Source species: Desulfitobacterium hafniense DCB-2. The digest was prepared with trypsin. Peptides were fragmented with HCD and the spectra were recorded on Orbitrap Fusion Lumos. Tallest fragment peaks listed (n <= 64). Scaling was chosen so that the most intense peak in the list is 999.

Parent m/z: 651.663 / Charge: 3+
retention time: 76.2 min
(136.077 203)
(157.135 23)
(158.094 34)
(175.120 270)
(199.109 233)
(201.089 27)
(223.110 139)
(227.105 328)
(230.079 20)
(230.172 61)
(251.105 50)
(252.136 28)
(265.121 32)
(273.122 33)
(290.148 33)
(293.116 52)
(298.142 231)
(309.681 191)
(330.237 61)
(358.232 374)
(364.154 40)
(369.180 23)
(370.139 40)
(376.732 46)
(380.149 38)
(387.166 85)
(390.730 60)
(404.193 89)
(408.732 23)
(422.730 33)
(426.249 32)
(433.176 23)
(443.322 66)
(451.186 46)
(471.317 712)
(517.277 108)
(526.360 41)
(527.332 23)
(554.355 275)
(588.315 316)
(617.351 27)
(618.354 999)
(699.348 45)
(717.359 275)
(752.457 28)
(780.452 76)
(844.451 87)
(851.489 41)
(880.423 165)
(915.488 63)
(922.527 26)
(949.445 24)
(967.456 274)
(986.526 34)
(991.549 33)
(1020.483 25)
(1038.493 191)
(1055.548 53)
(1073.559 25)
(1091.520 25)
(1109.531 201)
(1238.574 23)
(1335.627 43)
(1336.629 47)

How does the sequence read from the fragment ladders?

For precursor m/z 651.663 and charge 3+: neutral mass 1951.967 Da.

y series (read from the C-terminus; start 19.018, water plus a proton):
y1 175.120: +156.102 = R
y2 290.148: +115.028 = D
y3 404.193: +114.045 = N
y4 517.277: +113.084 = L/I
y5 588.315: +71.038 = A
y6 717.359: +129.044 = E
y7 880.423: +163.064 = Y
y8 967.456: +87.033 = S
y9 1038.493: +71.037 = A
y10 1109.531: +71.038 = A
y11 1238.574: +129.043 = E
y12 1335.627: +97.053 = P
MH+ - last y ion: 617.35 = an open gap

The b series goes from the N-terminus, and its starting value is a proton (1.007):
b1 358.232: +357.225 = Q with the terminal +229.16
b2 471.317: +113.085 = L/I
b3 618.354: +147.037 = M(+15.99)
b5 844.451: +226.097 = perhaps E + P (order unknown)
b6 915.488: +71.037 = A
b7 986.526: +71.038 = A
b8 1073.559: +87.033 = S

The spectrum matches [+229.1629]-QLM[+15.9949]PEAASYEAINDR, whose calculated mass is 1951.951 Da. The steps do not tell L from I, so the letters chosen there are not shown by the ladders.

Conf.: 0.99
Ions assigned: {"136.08": "imm. Y", "158.09": "y1-NH3", "175.12": "y1", "199.11": "internal PE-CO", "201.09": "internal EA", "223.11": "internal SY-CO", "227.11": "internal PE", "230.08": "internal ND", "230.17": "tag ion", "251.11": "internal SY", "265.12": "internal YE-CO", "273.12": "y2-NH3", "290.15": "y2", "293.12": "internal YE", "298.14": "internal PEA", "330.24": "a1", "358.23": "b1", "364.15": "internal YEA", "369.18": "internal PEAA", "380.15": "internal SYE", "387.17": "y3-NH3", "404.19": "y3", "443.32": "a2", "451.19": "internal ASYE", "471.32": "b2", "517.28": "y4", "554.36": "b3-CH4SO", "588.32": "y5", "618.35": "b3", "699.35": "y6-H2O", "717.36": "y6", "780.45": "b5-CH4SO", "844.45": "b5", "851.49": "b6-CH4SO", "880.42": "y7", "915.49": "b6", "922.53": "b7-CH4SO", "949.45": "y8-H2O", "967.46": "y8", "986.53": "b7", "1020.48": "y9-H2O", "1038.49": "y9", "1055.55": "b8-H2O", "1073.56": "b8", "1091.52": "y10-H2O", "1109.53": "y10", "1238.57": "y11", "1335.63": "y12", "1336.63": "y12 M+1"}